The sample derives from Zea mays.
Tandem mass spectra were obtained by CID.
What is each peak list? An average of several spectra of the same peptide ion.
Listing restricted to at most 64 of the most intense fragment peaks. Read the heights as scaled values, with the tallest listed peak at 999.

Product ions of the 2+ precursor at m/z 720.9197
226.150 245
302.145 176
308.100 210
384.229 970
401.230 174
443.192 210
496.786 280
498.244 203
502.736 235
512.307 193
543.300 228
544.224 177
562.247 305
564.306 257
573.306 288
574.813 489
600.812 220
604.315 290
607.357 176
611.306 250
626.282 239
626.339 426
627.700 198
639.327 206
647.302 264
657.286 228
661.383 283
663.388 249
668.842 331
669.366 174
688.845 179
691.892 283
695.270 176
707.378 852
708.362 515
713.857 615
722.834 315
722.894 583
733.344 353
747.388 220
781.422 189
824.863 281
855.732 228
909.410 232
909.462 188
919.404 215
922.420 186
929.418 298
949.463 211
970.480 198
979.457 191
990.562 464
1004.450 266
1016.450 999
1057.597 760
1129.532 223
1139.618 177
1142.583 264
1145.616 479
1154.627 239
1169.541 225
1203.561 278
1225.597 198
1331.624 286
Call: VQRPGIEPIIYR
Reliability: 90%
Alternative assignments: none close
Formula: C66H109N19O17; Theoretical neutral mass: 1439.8249 Da; Matched intensity: 14%
Annotated peaks: 661.383 y5+ | 1057.597 y9+ | 607.357 y10++ | 384.229 b3+ | 990.562 b9+